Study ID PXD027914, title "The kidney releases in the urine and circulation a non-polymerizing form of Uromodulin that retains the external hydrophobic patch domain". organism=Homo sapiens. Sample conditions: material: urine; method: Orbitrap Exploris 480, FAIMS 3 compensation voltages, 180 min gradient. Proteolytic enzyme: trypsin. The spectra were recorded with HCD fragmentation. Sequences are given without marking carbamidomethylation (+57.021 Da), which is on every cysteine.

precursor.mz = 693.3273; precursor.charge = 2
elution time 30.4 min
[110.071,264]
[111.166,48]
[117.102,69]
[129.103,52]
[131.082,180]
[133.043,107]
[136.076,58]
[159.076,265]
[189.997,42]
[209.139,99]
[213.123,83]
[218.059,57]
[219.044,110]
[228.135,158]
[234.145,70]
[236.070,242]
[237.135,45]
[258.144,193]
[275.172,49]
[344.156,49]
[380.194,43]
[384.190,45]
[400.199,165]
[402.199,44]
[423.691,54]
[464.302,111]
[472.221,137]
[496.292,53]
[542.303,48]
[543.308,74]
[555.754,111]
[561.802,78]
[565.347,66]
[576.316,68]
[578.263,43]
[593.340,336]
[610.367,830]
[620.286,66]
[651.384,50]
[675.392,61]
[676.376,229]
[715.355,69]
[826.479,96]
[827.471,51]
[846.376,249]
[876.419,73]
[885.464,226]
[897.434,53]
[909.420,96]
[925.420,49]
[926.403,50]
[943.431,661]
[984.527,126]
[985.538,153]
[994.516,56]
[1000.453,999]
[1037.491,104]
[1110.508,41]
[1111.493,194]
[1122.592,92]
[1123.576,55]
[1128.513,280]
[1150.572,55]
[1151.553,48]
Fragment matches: y9 = 1000.453 | y8 = 943.431 | y10 = 1128.513 | b2 = 159.076 | y7 = 846.376 | y2 = 236.070 | y10-NH3 = 1111.493 | b3 = 258.144 | a2 = 131.082 | int. VQ = 228.135 | y8++ = 472.221 | y10-H2O++ = 555.754 | immonium C(cam) = 133.043 | b10 = 1037.491 | a11 = 1122.592 | y5 = 620.286 | y2-H2O = 218.059 | b11 = 1150.572 | y7++ = 423.691 | y8-NH3 = 926.403 | y8-H2O = 925.420 | int. QGPP = 380.194 | y10-H2O = 1110.508
Possible peptides:
- SAVQGPPERDLCG (prob. 0.99)
Mods: only the fixed ones | Chemical formula: C56H92N18O21S | Precursor mass error: -0.3 ppm | Explained intensity: 50% | Bond coverage: 8 of 12 | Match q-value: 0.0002 | Termini: one end was not made by the enzyme | Order not shown by the fragments: S1-A2, P7-E8, R9-D10, C12-G13